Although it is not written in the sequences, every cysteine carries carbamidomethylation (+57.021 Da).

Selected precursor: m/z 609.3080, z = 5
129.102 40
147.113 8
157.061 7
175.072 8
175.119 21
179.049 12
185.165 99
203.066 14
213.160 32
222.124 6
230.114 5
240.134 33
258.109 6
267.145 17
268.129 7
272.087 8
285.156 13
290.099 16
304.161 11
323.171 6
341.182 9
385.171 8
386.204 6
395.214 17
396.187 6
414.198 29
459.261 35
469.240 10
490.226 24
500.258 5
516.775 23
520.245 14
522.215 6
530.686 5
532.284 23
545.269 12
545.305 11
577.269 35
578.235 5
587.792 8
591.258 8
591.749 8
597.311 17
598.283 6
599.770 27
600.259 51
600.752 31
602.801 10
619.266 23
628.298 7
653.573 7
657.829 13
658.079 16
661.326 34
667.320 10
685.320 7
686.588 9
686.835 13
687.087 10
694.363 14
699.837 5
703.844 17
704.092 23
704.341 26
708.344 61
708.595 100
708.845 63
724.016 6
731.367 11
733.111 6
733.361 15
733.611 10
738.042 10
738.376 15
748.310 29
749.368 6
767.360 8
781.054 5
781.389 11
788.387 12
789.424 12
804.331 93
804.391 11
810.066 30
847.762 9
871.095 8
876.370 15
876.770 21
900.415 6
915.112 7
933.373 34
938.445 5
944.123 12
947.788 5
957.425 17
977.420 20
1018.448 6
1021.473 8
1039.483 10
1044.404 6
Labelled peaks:
  175.119 y1 +R
  532.284 y5
  661.326 y6 +E
  789.424 y7 +K
  395.214 y7++
  459.261 y8++ +K
  516.775 y9++ +D
  602.801 y11++ +GD
  667.320 y12++ +E
  731.367 y13++ +K
  788.387 y14++ +N
  738.042 y19+++
  781.054 y20+++ +E
  810.066 y21+++ +S
  847.762 y22+++ +L
  876.770 y23+++ +S
  915.112 y24+++ +D
  944.123 y25+++ +S
  213.160 b2 +LV
  386.204 y7-H2O++
  185.165 a2
  272.087 SDS-H2O internal
  290.099 SDS internal
  738.376 y19+++ iso1
  781.389 y20+++ iso1
Leading candidate: LVSDSLSEHEKNKNKEGDDKKEGGKDR - 0.99
PTMs: none | Calculated monoisotopic mass: 3041.5014 Da | Precursor error: +0.7 ppm | Share of listed intensity explained: 28% | Bond coverage: 17 of 26 | From protein: Zinc finger RNA-binding protein (ZFR, Q96KR1) | Location: 757-783 | Organism: Homo sapiens | Neutral mass: 3041.504 Da | Order not shown by the fragments: L1-V2, H9-K13, G17-D18, G23-D26

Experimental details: The sample comes from Homo sapiens. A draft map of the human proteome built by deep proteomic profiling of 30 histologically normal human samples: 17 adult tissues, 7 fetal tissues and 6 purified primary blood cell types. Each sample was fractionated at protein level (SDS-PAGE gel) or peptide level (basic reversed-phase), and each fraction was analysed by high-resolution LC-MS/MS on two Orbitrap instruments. Sample details: clinical group: histologically normal; time: fetal; material: gut; extract: basic reversed-phase peptide fractionation; method: basic reversed-phase fractionation, LTQ Orbitrap Elite; fraction: 18. The digestion used trypsin. Fragmentation method: HCD.